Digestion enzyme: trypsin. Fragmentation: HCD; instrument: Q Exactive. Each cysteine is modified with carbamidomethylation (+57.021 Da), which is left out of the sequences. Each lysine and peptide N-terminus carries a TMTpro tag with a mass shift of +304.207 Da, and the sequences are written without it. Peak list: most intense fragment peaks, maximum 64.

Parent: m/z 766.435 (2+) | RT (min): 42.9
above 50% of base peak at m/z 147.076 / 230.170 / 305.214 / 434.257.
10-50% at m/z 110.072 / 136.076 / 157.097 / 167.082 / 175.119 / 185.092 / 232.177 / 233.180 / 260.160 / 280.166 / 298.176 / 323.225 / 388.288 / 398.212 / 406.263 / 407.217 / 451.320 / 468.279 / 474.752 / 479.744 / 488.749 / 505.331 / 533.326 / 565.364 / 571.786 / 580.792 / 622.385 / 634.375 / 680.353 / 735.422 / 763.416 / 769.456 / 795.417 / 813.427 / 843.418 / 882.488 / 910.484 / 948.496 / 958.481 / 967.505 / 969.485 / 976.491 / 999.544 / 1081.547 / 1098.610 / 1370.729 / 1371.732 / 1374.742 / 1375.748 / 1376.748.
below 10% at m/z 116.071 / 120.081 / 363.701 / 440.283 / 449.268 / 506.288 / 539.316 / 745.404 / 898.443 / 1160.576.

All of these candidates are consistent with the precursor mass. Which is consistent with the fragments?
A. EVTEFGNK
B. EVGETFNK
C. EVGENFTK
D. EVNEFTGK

A, which is EVTEFGNK. Matched b and y ions by option: 13 for A, 8 for B, 6 for C and 6 for D.

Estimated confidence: 99%
Ion assignments: [(434.26, "b1"), (305.21, "cleaved tag"), (451.32, "y1"), (763.42, "b4"), (533.33, "b2"), (622.39, "y3"), (769.46, "y4"), (406.26, "a1"), (634.38, "b3"), (910.48, "b5"), (999.54, "y6"), (735.42, "a4"), (565.36, "y2"), (1081.55, "b7"), (967.51, "b6"), (505.33, "a2"), (1098.61, "y7"), (882.49, "a5"), (745.40, "b4-H2O"), (120.08, "imm. F")]